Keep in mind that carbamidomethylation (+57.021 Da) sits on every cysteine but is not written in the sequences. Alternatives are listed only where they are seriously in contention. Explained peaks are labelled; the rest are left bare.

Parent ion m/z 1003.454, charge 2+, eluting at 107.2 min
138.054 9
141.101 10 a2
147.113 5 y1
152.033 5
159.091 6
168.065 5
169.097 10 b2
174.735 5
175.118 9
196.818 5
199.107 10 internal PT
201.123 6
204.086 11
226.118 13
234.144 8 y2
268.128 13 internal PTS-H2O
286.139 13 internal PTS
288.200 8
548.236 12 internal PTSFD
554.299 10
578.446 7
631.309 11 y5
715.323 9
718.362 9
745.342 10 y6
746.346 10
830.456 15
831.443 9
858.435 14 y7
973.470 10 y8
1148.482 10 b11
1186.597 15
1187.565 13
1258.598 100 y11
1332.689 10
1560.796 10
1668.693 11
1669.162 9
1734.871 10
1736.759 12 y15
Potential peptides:
* APTSFDEPSTDINSYFSK [99%]
Mods: none | Explained intensity: 52% | From protein: Exocyst complex component Sec8 (MEDL_37198, A0A8S3STY9) | Protein's organism: Mytilus edulis | Neutral mass: 2004.893 Da | Order taken from the database: A1-P2, S4-E7, P8-T10, S14-F16

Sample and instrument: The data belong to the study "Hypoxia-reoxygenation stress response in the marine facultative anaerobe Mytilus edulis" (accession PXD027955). Organism: Mytilus edulis. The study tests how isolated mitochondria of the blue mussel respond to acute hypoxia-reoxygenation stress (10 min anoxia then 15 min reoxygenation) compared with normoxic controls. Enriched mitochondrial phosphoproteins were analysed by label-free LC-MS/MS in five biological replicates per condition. Recorded for this sample: material: digestive gland mitochondria; extract: phosphoprotein enrichment; treatment: hypoxia-reoxygenation (10 min anoxia, 15 min reoxygenation). Enzymatic digestion was performed using trypsin. Mass spectrometer: Q Exactive.